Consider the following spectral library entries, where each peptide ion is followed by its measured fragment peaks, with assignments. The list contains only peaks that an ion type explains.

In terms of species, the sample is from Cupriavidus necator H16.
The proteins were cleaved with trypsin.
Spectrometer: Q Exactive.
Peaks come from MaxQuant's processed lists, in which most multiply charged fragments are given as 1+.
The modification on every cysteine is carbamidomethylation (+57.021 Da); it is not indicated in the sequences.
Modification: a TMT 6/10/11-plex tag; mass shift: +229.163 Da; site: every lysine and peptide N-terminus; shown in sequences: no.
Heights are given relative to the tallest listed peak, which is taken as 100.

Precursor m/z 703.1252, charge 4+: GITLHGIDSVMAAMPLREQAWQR
101.072	4	imm(Q)
102.056	6	imm(E)
104.054	6	imm(M)
110.072	100	imm(H)
112.088	4	imm(R-NH3)
143.119	10	int(GI-CO)
158.093	5	y1-NH3
159.093	10	imm(W)
167.094	3	int(HG-CO)
171.114	5	int(GI)
175.120	26	y1
195.089	6	int(HG)
230.172	22	cleaved tag
274.124	6	int(MAA)
287.194	4	b1
372.283	4	a2
400.279	8	b2
473.332	9	a3
483.316	5	b3-H2O
501.326	33	b3
586.416	10	a4
592.324	4	y9(2+)
602.850	5	b10-H2O(2+)
614.410	52	b4
688.350	5	y5
723.476	8	a5
751.471	33	b5
808.492	47	b6
843.941	5	y14(2+)
921.577	4	b7
1036.605	20	b8
1105.625	18	b9-H2O
1123.637	5	b9
1166.610	15	y9-NH3
1368.684	3	y11-NH3
1385.721	7	y11
1456.755	15	y12
1587.792	25	y13
1773.896	37	y15
1888.919	34	y16
2002.002	14	y17
2059.027	37	y18
Confidence: firm

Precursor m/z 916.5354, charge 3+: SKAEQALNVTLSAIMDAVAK
101.072	4	imm(Q)
102.056	3	imm(E)
104.054	3	imm(M)
143.119	4	int(AV-CO)
171.114	3	int(AV)
197.129	4	int(TL-H2O)
201.124	3	int(VT)
215.140	5	int(TL)
228.136	3	int(LN)
230.172	50	cleaved tag
272.162	4	int(LSA)
286.139	4	int(DAV)
376.278	40	y1
447.315	33	y2
546.383	16	y3
617.421	22	y4
732.447	17	y5
863.488	26	y6
874.543	10	b4
974.608	5	a5
976.576	9	y7
1002.602	22	b5
1045.642	10	a6
1047.610	8	y8
1073.640	42	b6
1134.642	11	y9
1158.729	8	a7
1186.724	36	b7
1247.727	3	y10
1272.772	6	a8
1300.766	100	b8
1348.774	5	y11
1371.845	6	a9
1399.834	40	b9
1472.888	4	a10
1482.869	36	b10-H2O
1500.882	26	b10
1595.953	10	b11-H2O
1613.967	7	b11
1682.986	19	b12-H2O
1701.000	5	b12
1754.023	12	b13-H2O
Confidence: firm

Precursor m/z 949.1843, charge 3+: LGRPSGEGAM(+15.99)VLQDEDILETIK
102.056	5	imm(E)
104.054	8	imm(M)
230.172	62	cleaved tag
243.136	5	int(LE)
245.079	5	int(DE)
315.262	5	a1
343.256	7	b1
360.106	6	int(DED)
376.278	81	y1
489.363	26	y2
556.379	5	b3
590.410	46	y3
701.443	10	y4-H2O
719.452	52	y4
819.928	18	b14-H2O(2+)
832.538	51	y5
926.531	10	b7
945.620	15	y6
999.004	5	b17-NH3(2+)
1026.592	17	a9
1037.555	8	b9-NH3
1054.588	24	b9
1060.645	9	y7
1189.681	5	y8
1304.724	6	y9
1415.747	6	y10-NH3
1523.820	6	b13-H2O
1541.834	37	b13
1656.865	30	b14
1767.885	6	b15-H2O
1785.900	7	b15
1882.923	56	b16-H2O
1900.934	100	b16
2014.019	18	b17
2127.094	11	b18
2256.141	8	b19
Confidence: firm

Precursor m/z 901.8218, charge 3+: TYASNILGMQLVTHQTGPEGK
101.072	15	imm(Q)
104.054	17	imm(M)
110.072	59	imm(H)
161.076	5	int(GM-CO)
189.071	9	int(GM)
211.121	5	int(TH-CO)
230.172	49	cleaved tag
239.115	20	int(TH)
242.151	4	int(QL)
260.108	8	int(MQ)
266.127	15	int(HQ)
303.225	5	a1
317.130	12	int(GMQ)
331.220	16	b1
367.175	12	int(THQ)
376.278	18	y1
430.214	9	int(LGMQ)
433.300	43	y2
494.284	15	b2
565.321	17	b3
652.354	12	b4
659.395	39	y4
716.417	73	y5
738.401	6	a5
748.386	12	b5-H2O
766.395	73	b5
799.450	6	y6-H2O
817.465	86	y6
851.486	15	a6
879.481	100	b6
927.514	13	y7-H2O
928.497	28	y7-NH3
945.523	35	y7
992.565	64	b7
1032.562	6	b8-NH3
1049.587	97	b8
1064.574	6	y8-H2O
1082.584	39	y8
1180.628	36	b9
1183.632	39	y9
1282.698	15	y10
1308.685	31	b10
1395.786	7	y11
1421.770	29	b11
1520.837	13	b12
1603.867	6	b13-H2O
1621.881	12	b13
1887.003	13	b15
2703.468	43	precursor
Confidence: firm

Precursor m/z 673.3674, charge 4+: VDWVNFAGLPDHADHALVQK
110.072	32	imm(H)
120.082	100	imm(F)
159.093	12	imm(W)
183.150	5	int(LP-CO)
209.104	5	int(HA)
211.145	5	int(LP)
214.120	5	int(VN)
219.114	5	int(FA)
230.171	54	cleaved tag
276.136	6	int(FAG)
324.132	9	int(DHA)
329.240	8	b1
350.148	7	int(PDH)
376.278	51	y1
421.186	6	int(PDHA)
444.268	43	b2
487.310	8	y2-NH3
504.337	48	y2
536.212	15	int(PDHAD)
602.356	7	a3
603.405	34	y3
630.347	53	b3
701.422	13	a4
716.489	24	y4
729.416	33	b4
787.525	17	y5
843.458	77	b5
924.584	16	y6
990.526	9	b6
1039.609	10	y7
1101.555	6	b8-NH3
1110.646	9	y8
1118.585	20	b8
1247.709	23	y9
1442.774	5	y11-NH3
1459.793	57	y11
1629.898	21	y13
1700.932	12	y14
1766.876	10	b14
Confidence: firm